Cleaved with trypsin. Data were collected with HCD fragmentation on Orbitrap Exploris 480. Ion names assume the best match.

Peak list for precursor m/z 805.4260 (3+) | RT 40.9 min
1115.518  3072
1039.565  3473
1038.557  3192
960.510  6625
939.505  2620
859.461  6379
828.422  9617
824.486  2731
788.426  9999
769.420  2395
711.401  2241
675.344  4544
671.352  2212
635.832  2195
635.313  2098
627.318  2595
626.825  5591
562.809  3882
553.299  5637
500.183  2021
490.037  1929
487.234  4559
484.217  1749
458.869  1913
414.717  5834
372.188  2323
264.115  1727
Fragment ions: y6 at 675.344 | y7 +I at 788.426 | y8 +A at 859.461 | y9 +T at 960.510 | b8 at 711.401 | b9 +I at 824.486 | b10 +D at 939.505
Putative IDs:
- LPSGGSIVIDTTEALTAIDINSAR - good, 90%
Theoretical neutral mass: 2413.2700 Da; Mass error: -5.7 ppm; Intensity explained: 34%; Observed mass: 2413.256 Da; Order not shown by the fragments: L1-V8, T11-L15, D19-R24